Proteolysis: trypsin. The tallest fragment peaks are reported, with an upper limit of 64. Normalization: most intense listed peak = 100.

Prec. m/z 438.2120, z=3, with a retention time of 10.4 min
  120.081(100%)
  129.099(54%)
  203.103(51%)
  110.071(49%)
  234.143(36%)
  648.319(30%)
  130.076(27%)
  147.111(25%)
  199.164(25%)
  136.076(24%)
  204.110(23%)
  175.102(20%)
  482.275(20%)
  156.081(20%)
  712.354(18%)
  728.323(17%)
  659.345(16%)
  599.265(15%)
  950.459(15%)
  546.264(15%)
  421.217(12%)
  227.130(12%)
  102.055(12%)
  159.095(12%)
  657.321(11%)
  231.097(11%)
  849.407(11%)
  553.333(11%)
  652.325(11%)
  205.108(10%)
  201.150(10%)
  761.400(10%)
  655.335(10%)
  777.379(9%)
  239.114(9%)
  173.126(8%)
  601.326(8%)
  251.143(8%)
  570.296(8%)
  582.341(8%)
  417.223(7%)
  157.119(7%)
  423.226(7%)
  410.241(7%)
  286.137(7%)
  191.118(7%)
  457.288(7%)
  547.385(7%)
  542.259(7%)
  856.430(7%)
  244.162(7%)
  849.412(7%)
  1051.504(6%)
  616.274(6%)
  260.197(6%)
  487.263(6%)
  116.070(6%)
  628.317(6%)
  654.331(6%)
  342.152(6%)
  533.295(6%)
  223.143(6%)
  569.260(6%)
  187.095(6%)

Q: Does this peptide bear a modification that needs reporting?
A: No, none to report.

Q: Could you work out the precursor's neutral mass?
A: Mass (neutral) 1311.614 Da, computed as (m/z − 1.00728) × 3.

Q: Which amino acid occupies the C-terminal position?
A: Residue: lysine (K).

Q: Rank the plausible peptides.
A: {"NFTTHLSYDSK": "99%"}

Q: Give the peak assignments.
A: 147.111 = y1, 234.143 = y2, 599.265 = y5, 712.354 = y6, 849.412 = y7, 950.459 = y8, 1051.504 = y9, 110.071 = imm(H), 120.081 = imm(F), 136.076 = imm(Y)

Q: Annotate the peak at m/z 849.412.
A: The signal at m/z 849.412 corresponds to y7, namely the last 7 residues (HLSYDSK), charge 1+.

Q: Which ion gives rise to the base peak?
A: Assignment for m/z 120.081: imm(F), i.e. the immonium ion of phenylalanine.

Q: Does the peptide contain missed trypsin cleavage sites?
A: Zero.

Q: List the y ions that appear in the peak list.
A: y1, y2, y5, y6, y7, y8 and y9.